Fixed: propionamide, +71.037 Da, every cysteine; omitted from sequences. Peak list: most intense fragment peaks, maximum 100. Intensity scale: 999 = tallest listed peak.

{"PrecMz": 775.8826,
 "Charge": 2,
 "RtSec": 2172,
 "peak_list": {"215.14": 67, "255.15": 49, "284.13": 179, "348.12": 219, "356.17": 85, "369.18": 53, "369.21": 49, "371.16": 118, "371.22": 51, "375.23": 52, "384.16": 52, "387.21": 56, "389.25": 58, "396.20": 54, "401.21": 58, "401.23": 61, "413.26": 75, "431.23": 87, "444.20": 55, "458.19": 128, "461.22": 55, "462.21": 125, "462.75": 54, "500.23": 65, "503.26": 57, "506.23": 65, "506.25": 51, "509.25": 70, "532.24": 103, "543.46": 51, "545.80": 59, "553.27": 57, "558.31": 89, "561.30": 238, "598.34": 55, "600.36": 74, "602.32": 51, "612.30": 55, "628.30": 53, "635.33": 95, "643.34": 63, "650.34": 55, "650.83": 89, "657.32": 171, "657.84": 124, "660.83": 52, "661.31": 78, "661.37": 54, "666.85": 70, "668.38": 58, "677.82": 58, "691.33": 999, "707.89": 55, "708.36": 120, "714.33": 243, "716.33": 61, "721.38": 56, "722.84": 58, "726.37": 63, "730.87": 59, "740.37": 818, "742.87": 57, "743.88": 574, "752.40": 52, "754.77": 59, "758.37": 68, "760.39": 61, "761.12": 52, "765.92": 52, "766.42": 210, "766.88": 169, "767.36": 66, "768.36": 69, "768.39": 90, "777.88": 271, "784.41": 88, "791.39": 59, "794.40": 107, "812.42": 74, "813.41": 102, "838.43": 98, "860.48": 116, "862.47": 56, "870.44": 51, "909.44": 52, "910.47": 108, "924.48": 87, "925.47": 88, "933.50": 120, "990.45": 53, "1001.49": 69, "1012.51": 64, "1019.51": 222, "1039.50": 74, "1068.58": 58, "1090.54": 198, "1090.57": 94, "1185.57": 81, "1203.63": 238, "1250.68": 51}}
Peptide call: M(ox)AELASNKEWLDK
Confidence in the match: very strong
Could also be: none
Chemical formula: C67H107N17O23S
Bonds covered: 6 of 12
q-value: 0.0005
Source protein: Spectrin beta chain, non-erythrocytic 1 (SPTBN1, Q01082)
Residues: 1320-1332
Protein's organism: Homo sapiens
Specificity: one end was not made by the enzyme
Peak labels:
743.88 p-64^2
561.30 y4
1203.63 y10
1019.51 y8
348.12 b3
1090.54 y9
766.88 p-18^2
657.84 y11-18^2
532.24 b5
666.85 y11^2
1001.49 y8-18
767.36 p-17^2
401.21 y6-17^2
990.45 b9
375.23 y3
602.32 y10^2

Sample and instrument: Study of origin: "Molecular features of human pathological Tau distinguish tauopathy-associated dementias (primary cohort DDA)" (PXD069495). Source species: Homo sapiens. Sample conditions: material: cerebral cortex; clinical group: Alzheimer disease; extract: sarkosyl-insoluble fraction. Enzyme used for proteolysis: trypsin. Spectrometer: timsTOF Pro.